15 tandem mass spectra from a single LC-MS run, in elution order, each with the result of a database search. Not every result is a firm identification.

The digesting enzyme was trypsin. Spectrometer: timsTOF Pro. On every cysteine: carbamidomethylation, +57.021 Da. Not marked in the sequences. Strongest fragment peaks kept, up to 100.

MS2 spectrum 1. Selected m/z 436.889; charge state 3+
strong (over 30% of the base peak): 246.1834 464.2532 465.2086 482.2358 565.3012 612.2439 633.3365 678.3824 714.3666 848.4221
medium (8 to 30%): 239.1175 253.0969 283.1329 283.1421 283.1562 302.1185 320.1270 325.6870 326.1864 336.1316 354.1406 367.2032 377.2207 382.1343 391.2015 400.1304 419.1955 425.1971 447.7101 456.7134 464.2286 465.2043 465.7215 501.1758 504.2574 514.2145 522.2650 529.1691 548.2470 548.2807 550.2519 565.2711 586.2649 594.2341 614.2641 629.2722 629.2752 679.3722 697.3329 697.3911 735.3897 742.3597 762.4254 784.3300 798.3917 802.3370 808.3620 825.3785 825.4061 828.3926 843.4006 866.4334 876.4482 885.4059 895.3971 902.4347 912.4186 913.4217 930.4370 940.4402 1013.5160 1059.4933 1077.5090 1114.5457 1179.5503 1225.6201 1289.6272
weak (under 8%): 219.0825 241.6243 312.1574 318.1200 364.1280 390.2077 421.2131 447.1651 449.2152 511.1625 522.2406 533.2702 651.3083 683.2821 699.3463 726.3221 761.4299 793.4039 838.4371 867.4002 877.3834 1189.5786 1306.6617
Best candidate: none found
Observed mass: 1307.645 Da

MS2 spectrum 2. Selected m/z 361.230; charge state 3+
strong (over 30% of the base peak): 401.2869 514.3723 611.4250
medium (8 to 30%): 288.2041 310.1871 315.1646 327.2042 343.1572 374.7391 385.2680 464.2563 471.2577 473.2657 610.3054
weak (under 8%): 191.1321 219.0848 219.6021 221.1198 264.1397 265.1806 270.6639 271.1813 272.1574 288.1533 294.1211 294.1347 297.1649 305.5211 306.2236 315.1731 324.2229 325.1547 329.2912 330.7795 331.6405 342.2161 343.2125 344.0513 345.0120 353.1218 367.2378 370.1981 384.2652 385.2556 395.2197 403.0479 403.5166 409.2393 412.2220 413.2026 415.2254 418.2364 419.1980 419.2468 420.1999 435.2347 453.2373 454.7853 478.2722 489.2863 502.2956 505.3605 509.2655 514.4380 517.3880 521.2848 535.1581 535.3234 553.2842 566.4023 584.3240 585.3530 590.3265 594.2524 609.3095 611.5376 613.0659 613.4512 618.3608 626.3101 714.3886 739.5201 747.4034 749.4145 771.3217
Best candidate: [Formyl]-NSLKPIILR
Match confidence: 70%
Other candidates: NS[Formyl]LKPIILR, 10%; NSLK[Formyl]PIILR, 5%
The peaks do not settle the modification site.
Observed mass: 1080.668 Da
Peak assignments for the leading candidate:
| m/z | ion |
|---|---|
| 288.2041 | y2 |
| 401.2869 | y3 |
| 514.3723 | y4 |
| 611.4250 | y5 |
| 739.5201 | y6 |
| 471.2577 | b4 |
| 384.2652 | y3-NH3 |
| 325.1547 | b3-H2O |
| 315.1646 | a3 |

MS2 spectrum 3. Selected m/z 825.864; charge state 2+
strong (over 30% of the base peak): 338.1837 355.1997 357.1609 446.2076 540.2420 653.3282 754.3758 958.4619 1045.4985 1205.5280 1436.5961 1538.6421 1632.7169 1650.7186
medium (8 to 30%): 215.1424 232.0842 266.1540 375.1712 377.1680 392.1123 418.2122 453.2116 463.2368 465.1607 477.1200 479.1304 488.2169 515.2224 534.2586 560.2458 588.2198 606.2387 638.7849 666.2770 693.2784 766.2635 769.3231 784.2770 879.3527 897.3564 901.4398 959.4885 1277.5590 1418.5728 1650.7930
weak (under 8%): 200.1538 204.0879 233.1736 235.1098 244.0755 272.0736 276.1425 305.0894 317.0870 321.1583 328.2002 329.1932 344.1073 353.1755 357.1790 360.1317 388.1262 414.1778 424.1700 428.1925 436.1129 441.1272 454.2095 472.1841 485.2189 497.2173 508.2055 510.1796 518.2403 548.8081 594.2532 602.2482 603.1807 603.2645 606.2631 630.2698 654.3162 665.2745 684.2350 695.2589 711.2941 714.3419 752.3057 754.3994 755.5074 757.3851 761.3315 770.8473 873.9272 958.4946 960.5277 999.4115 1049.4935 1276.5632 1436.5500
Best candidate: LTCACSGITLSSSYM
Match confidence: 65%
Observed mass: 1649.713 Da
Peak assignments:
| m/z | ion |
|---|---|
| 901.4398 | y8 |
| 958.4619 | y9 |
| 1045.4985 | y10 |
| 1205.5280 | y11 |
| 1276.5632 | y12 |
| 1436.5961 | y13 |
| 215.1424 | b2 |
| 375.1712 | b3 |
| 446.2076 | b4 |
| 606.2387 | b5 |
| 693.2784 | b6 |
| 1418.5728 | y13-H2O |
| 357.1609 | b3-H2O |
| 428.1925 | b4-H2O |
| 588.2198 | b5-H2O |
| 418.2122 | a4 |
| 665.2745 | a6 |
| 1650.7186 | p |

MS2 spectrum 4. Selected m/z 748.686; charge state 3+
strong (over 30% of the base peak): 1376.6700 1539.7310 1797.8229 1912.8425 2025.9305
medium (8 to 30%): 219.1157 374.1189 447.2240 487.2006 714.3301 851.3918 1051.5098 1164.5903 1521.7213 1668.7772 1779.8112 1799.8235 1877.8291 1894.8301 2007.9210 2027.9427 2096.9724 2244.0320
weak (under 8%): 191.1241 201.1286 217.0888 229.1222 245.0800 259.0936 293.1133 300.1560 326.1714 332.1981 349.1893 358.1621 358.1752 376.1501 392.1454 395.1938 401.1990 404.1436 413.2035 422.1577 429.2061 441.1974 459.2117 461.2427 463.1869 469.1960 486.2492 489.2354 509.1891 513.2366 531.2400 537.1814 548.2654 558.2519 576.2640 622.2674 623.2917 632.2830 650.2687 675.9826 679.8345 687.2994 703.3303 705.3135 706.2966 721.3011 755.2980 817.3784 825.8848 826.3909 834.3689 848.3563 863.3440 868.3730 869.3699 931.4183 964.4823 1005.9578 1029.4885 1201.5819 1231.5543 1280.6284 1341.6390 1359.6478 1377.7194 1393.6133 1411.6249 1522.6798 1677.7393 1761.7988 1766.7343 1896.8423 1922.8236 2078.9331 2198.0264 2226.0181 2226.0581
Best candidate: no confident match
Observed mass: 2243.036 Da

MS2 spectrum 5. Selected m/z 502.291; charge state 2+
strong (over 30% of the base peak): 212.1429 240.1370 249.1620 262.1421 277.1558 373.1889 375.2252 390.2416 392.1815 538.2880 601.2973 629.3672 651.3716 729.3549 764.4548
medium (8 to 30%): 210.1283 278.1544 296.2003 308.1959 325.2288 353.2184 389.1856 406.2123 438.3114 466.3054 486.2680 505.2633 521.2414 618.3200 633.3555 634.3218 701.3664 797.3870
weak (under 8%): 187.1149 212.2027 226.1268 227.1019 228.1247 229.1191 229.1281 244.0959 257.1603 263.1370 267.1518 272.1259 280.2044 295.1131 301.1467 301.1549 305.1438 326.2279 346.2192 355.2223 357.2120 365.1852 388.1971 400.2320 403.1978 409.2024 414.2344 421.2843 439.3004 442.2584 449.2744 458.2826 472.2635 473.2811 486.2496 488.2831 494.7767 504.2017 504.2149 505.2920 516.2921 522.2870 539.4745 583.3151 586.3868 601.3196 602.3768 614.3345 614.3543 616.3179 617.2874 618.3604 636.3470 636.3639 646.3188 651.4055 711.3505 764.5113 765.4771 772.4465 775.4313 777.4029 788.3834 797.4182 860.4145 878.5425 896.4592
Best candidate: GS[Dehydrated]LILYLDK
Match confidence: 85%
Formula: C48H78N10O13; Calculated mass: 1002.5750 Da; Cleavages seen: 5 of 8; Observed mass: 1002.567 Da
Peak assignments:
| m/z | ion |
|---|---|
| 262.1421 | y2 |
| 375.2252 | y3 |
| 538.2880 | y4 |
| 651.3716 | y5 |
| 764.4548 | y6 |
| 240.1370 | b3 |
| 353.2184 | b4 |
| 466.3054 | b5 |
| 629.3672 | b6 |
| 357.2120 | y3-H2O |
| 633.3555 | y5-H2O |
| 212.1429 | a3 |
| 438.3114 | a5 |
| 296.2003 | internal S[Dehydrated]LI |
| 390.2416 | internal ILY |
| 392.1815 | internal YLD |
| 505.2633 | internal LYLD |

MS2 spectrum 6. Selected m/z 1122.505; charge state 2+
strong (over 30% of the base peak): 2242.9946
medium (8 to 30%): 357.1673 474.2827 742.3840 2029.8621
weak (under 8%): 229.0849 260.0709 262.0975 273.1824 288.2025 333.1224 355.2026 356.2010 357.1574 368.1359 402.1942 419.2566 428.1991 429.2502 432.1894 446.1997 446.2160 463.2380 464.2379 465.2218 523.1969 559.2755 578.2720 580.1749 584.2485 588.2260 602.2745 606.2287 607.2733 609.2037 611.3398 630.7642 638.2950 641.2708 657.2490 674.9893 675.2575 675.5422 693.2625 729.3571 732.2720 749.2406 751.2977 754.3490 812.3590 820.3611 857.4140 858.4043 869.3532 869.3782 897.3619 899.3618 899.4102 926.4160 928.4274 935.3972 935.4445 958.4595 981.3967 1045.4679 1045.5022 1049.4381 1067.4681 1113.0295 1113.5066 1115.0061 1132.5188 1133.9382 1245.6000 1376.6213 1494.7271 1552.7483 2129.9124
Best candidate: LTCACSGFTLSSTN[Deamidated]MHWIR with an M+1 precursor
Match confidence: 90%
Formula: C95H147N27O30S3; Calculated mass: 2241.9969 Da; Cleavages seen: 14 of 18; Observed mass: 2242.995 Da (M+1 peak)
Peak assignments:
| m/z | ion |
|---|---|
| 288.2025 | y2 |
| 474.2827 | y3 |
| 611.3398 | y4 |
| 742.3840 | y5 |
| 857.4140 | y6 |
| 958.4595 | y7 |
| 1045.5022 | y8 |
| 1132.5188 | y9 |
| 1245.6000 | y10 |
| 899.4102 | y15²⁺ |
| 2129.9124 | y18 |
| 446.1997 | b4 |
| 606.2287 | b5 |
| 693.2625 | b6 |
| 897.3619 | b8 |
| 926.4160 | y16-NH3²⁺ |
| 357.1574 | b3-H2O |
| 428.1991 | b4-H2O |
| 588.2260 | b5-H2O |
| 675.2575 | b6-H2O |
| 732.2720 | b7-H2O |
| 1113.5066 | p-NH3²⁺ |
| 2242.9946 | p |
| 333.1224 | internal TCA |

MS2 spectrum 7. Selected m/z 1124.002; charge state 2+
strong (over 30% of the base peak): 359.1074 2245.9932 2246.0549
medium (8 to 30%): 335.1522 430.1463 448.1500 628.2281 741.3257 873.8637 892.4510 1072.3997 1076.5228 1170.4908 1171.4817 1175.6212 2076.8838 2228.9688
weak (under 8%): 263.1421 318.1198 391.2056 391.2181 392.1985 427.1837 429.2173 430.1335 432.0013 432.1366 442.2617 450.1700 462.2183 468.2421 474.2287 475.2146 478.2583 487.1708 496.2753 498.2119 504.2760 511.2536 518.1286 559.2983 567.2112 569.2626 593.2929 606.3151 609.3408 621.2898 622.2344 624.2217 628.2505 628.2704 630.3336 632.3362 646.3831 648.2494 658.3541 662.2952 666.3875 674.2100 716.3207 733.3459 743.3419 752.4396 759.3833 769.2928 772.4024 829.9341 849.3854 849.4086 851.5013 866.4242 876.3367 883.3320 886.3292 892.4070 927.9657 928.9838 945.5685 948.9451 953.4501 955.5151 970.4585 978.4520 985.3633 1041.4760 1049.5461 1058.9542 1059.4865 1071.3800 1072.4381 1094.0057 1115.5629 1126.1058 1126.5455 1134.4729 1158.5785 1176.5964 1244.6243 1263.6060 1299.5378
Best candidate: GILGYTEDQVVSTDFN[Deamidated]GDCR
Match confidence: 50%
Observed mass: 2245.989 Da
Peak assignments:
| m/z | ion |
|---|---|
| 335.1522 | y2 |
| 450.1700 | y3 |
| 622.2344 | y5 |
| 769.2928 | y6 |
| 985.3633 | y8 |
| 1072.3997 | y9 |
| 1171.4817 | y10 |
| 2076.8838 | y18 |
| 504.2760 | b5 |
| 849.4086 | b8 |
| 1076.5228 | b10 |
| 318.1198 | y2-NH3 |
| 1059.4865 | b10-NH3 |
| 1158.5785 | b11-NH3 |
| 1244.6243 | b12-H2O |

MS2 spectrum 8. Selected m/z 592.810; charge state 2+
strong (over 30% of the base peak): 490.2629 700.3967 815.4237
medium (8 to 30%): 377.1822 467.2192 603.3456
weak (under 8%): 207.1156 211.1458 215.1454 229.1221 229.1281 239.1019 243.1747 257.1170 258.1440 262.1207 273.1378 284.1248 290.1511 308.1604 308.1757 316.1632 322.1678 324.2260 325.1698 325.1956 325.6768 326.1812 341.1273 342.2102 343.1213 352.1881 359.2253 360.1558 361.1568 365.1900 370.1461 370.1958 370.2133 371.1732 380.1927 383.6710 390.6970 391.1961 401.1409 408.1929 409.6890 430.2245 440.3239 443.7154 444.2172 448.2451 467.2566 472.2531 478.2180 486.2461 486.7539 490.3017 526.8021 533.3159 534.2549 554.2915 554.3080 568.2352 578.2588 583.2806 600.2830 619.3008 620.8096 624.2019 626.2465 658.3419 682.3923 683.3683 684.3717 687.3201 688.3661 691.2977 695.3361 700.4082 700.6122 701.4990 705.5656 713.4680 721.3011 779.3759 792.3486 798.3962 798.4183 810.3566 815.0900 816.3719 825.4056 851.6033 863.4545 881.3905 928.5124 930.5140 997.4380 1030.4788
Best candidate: [Formyl]-DLLDPIISDR
Match confidence: 80%
Observed mass: 1183.605 Da
Peak assignments:
| m/z | ion |
|---|---|
| 290.1511 | y2 |
| 377.1822 | y3 |
| 490.2629 | y4 |
| 603.3456 | y5 |
| 700.3967 | y6 |
| 815.4237 | y7 |
| 928.5124 | y8 |
| 257.1170 | b2 |
| 370.1958 | b3 |
| 360.1558 | y3-NH3 |
| 472.2531 | y4-H2O |
| 682.3923 | y6-H2O |
| 683.3683 | y6-NH3 |
| 798.3962 | y7-NH3 |
| 239.1019 | b2-H2O |
| 352.1881 | b3-H2O |
| 467.2192 | b4-H2O |
| 229.1221 | a2 |
| 211.1458 | internal PI |
| 324.2260 | internal PII |

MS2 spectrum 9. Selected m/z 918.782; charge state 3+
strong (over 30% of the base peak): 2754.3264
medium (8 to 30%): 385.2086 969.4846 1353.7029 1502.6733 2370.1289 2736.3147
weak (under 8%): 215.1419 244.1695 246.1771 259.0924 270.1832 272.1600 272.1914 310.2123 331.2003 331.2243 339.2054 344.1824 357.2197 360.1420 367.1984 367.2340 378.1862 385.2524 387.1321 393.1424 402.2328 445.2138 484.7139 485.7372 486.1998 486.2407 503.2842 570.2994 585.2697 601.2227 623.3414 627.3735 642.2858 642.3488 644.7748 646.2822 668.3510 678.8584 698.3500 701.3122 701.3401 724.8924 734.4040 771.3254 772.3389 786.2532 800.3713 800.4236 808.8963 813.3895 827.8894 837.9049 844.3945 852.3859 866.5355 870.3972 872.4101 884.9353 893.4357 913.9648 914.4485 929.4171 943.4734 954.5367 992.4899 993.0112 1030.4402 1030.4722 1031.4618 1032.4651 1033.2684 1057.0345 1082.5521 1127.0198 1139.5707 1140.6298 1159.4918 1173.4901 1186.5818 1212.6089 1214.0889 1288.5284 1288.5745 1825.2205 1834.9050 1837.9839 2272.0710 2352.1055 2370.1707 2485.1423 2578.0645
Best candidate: EHFRFAHTIDM[Oxidation]TLGLK[Formyl]HGVDTER
Match confidence: 20%
Other candidates: EHFRFAHTIDM[Oxidation]TLGLKHGVDT[Formyl]ER, 5%; EH[Oxidation]FRFAHTIDMTLGLK[Formyl]HGVDTER, 5%; EHFRFAH[Oxidation]TIDMTLGLK[Formyl]HGVDTER, 5%
The peaks do not settle the modification site.
Observed mass: 2753.324 Da
Peak assignments for the leading candidate:
| m/z | ion |
|---|---|
| 813.3895 | y7 |
| 1082.5521 | y9 |
| 570.2994 | y10²⁺ |
| 1353.7029 | y12 |
| 1139.5707 | b9 |
| 701.3122 | b11²⁺ |
| 1502.6733 | b12 |
| 893.4357 | b15²⁺ |
| 668.3510 | y12-H2O²⁺ |
| 827.8894 | b14-H2O²⁺ |
| 884.9353 | b15-NH3²⁺ |
| 2754.3264 | p |

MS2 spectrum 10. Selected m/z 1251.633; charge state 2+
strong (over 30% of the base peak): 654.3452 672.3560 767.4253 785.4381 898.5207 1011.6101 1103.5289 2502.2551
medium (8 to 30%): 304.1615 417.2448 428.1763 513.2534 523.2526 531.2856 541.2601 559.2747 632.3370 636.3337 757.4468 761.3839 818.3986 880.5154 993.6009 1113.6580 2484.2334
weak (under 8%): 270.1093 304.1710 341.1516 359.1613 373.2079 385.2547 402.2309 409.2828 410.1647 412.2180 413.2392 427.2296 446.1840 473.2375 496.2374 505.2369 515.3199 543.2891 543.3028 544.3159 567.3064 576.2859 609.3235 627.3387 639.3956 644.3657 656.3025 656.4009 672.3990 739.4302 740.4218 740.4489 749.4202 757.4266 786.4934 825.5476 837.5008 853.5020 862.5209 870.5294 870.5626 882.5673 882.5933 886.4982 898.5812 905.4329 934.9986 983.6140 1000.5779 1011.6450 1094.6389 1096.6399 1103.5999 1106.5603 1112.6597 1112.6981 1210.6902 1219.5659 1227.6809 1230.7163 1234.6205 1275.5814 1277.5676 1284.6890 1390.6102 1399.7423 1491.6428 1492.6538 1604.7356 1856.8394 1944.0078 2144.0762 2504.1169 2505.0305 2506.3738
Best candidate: E[Methyl]GSASLLILLTDGDPTTGETNLE[Methyl]K
Match confidence: 15%
Other candidates: E[Methyl]GSASLLILLTDGDPTTGE[Methyl]TNLEK, 15%
The peaks do not settle the modification site.
Observed mass: 2501.251 Da
Peak assignments for the leading candidate:
| m/z | ion |
|---|---|
| 1275.5814 | y12 |
| 1390.6102 | y13 |
| 1604.7356 | y15 |
| 1944.0078 | y18 |
| 359.1613 | b4 |
| 446.1840 | b5 |
| 559.2747 | b6 |
| 672.3560 | b7 |
| 785.4381 | b8 |
| 898.5207 | b9 |
| 1011.6101 | b10 |
| 1112.6597 | b11 |
| 1227.6809 | b12 |
| 1284.6890 | b13 |
| 1399.7423 | b14 |
| 270.1093 | b3-H2O |
| 341.1516 | b4-H2O |
| 428.1763 | b5-H2O |
| 541.2601 | b6-H2O |
| 654.3452 | b7-H2O |
| 767.4253 | b8-H2O |
| 880.5154 | b9-H2O |
| 993.6009 | b10-H2O |
| 1094.6389 | b11-H2O |
| 757.4468 | a8 |
| 870.5294 | a9 |
| 983.6140 | a10 |

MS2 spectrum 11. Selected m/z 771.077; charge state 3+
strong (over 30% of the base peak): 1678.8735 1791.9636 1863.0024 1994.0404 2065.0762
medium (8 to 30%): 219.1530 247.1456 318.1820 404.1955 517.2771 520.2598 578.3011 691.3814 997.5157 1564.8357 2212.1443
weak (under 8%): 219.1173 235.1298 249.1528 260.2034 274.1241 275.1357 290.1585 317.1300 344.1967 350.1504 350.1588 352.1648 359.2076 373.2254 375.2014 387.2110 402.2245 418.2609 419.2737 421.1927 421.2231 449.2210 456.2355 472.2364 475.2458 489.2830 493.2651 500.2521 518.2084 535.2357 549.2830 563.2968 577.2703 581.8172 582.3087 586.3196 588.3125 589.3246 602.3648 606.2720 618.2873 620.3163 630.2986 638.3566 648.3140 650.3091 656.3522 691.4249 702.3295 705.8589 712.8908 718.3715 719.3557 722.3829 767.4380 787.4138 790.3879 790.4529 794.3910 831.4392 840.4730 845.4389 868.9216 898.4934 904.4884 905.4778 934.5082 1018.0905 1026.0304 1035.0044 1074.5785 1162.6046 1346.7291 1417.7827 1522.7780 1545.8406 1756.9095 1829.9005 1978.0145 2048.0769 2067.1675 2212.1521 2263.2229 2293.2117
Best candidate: VFAMSSTLISVQE[Methyl]NVLCTAVK
Match confidence: 80%
Observed mass: 2310.209 Da
Peak assignments:
| m/z | ion |
|---|---|
| 418.2609 | y4 |
| 578.3011 | y5 |
| 691.3814 | y6 |
| 790.4529 | y7 |
| 904.4884 | y8 |
| 588.3125 | y10²⁺ |
| 1863.0024 | y17 |
| 1994.0404 | y18 |
| 997.5157 | y18²⁺ |
| 2065.0762 | y19 |
| 2212.1443 | y20 |
| 247.1456 | b2 |
| 318.1820 | b3 |
| 449.2210 | b4 |
| 387.2110 | y7-NH3²⁺ |
| 2048.0769 | y19-NH3 |
| 219.1530 | a2 |
| 274.1241 | internal LC |

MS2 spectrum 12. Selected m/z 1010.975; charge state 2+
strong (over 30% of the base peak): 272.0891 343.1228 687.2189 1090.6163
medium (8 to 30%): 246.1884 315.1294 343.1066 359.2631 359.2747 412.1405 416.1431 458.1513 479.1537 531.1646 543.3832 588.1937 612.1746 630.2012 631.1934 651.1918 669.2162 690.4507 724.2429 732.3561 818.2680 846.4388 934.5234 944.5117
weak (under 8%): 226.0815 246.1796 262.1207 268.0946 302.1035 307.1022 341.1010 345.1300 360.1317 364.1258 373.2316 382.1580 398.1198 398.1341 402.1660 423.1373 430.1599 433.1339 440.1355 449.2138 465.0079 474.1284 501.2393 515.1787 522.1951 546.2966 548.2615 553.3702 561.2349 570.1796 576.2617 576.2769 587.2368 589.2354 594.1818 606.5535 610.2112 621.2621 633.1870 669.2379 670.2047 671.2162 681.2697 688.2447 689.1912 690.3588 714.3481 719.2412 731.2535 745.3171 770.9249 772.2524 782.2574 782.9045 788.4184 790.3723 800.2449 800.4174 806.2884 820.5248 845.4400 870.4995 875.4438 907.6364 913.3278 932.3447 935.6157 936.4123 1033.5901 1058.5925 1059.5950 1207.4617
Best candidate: [Formyl]-AGDADGDGMLGLDEFAVLVK
Match confidence: 90%
Formula: C87H137N21O32S; Calculated mass: 2019.9459 Da; Cleavages seen: 11 of 19; Observed mass: 2019.935 Da
Peak assignments:
| m/z | ion |
|---|---|
| 246.1796 | y2 |
| 359.2631 | y3 |
| 1033.5901 | y9 |
| 1090.6163 | y10 |
| 875.4438 | y17²⁺ |
| 272.0891 | b3 |
| 343.1228 | b4 |
| 458.1513 | b5 |
| 515.1787 | b6 |
| 630.2012 | b7 |
| 687.2189 | b8 |
| 818.2680 | b9 |
| 440.1355 | b5-H2O |
| 669.2162 | b8-H2O |
| 800.2449 | b9-H2O |
| 913.3278 | b10-H2O |
| 315.1294 | a4 |
| 430.1599 | a5 |

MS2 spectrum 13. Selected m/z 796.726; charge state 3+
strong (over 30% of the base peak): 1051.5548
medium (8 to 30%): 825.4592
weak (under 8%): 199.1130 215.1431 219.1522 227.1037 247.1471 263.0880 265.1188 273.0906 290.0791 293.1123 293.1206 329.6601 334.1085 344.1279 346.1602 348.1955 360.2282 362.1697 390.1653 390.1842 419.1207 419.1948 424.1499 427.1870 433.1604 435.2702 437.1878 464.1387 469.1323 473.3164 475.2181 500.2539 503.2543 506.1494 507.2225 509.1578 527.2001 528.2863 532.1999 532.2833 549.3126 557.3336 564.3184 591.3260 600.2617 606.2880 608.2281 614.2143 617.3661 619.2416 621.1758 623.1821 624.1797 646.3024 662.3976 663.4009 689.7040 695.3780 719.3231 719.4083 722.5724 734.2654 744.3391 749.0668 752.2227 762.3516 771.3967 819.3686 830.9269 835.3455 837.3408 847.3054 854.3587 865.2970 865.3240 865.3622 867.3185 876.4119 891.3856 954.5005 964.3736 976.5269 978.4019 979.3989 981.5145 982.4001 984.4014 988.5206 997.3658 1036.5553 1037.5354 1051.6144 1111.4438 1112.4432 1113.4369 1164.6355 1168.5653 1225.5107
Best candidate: VFIMDSCEELIPEYLNFVR[Methyl]
Match confidence: 85%
Formula: C109H166N24O32S2; Calculated mass: 2387.1541 Da; Cleavages seen: 12 of 18; Observed mass: 2387.156 Da
Peak assignments:
| m/z | ion |
|---|---|
| 435.2702 | y3 |
| 549.3126 | y4 |
| 662.3976 | y5 |
| 825.4592 | y6 |
| 954.5005 | y7 |
| 1051.5548 | y8 |
| 1164.6355 | y9 |
| 247.1471 | b2 |
| 360.2282 | b3 |
| 606.2880 | b5 |
| 982.4001 | b8 |
| 1111.4438 | b9 |
| 532.2833 | y4-NH3 |
| 695.3780 | y11-NH3²⁺ |
| 835.3455 | b7-H2O |
| 219.1522 | a2 |
| 227.1037 | internal PE |
| 265.1188 | internal EY-CO |
| 290.0791 | internal CE |
| 293.1123 | internal EY |
| 334.1085 | internal MDS |
| 390.1653 | internal PEY |
| 419.1207 | internal CEE |
| 507.2225 | internal FIMD |
| 1112.4432 | b9 M+1 |
| 1113.4369 | b9 M+2 |

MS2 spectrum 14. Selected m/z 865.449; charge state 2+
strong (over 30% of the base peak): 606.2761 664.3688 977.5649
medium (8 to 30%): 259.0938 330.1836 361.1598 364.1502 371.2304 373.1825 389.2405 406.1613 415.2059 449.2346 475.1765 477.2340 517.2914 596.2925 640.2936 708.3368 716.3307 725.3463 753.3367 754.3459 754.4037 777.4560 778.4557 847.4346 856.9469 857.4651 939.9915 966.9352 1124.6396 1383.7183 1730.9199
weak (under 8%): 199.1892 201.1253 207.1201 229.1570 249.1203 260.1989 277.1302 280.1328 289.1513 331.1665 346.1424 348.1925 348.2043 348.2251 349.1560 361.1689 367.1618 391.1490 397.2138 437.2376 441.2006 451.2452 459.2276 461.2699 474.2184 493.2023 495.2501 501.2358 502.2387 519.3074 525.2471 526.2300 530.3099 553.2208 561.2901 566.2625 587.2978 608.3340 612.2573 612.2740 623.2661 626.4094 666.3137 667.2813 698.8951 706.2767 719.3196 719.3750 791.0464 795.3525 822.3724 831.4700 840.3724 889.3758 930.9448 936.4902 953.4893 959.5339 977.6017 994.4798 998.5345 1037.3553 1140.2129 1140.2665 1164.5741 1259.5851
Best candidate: no confident match
Observed mass: 1728.883 Da

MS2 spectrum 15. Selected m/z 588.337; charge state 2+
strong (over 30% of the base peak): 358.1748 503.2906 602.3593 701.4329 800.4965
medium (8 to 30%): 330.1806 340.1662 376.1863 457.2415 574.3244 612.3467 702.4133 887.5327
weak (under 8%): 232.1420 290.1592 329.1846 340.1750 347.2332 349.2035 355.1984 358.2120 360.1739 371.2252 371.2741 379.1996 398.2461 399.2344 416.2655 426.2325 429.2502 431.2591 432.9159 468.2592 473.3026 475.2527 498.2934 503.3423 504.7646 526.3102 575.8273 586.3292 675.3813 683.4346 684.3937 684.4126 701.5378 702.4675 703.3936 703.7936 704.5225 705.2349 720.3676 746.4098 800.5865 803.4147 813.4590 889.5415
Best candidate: [Formyl]-FLSVVVSALGR
Match confidence: 90%
Formula: C54H90N14O15; Calculated mass: 1174.6710 Da; Cleavages seen: 7 of 10; Observed mass: 1174.659 Da
Peak assignments:
| m/z | ion |
|---|---|
| 232.1420 | y2 |
| 416.2655 | y4 |
| 503.2906 | y5 |
| 602.3593 | y6 |
| 701.4329 | y7 |
| 800.4965 | y8 |
| 887.5327 | y9 |
| 376.1863 | b3 |
| 475.2527 | b4 |
| 574.3244 | b5 |
| 399.2344 | y4-NH3 |
| 684.4126 | y7-NH3 |
| 358.1748 | b3-H2O |
| 457.2415 | b4-H2O |
| 813.4590 | b8-H2O |
| 329.1846 | internal SALG |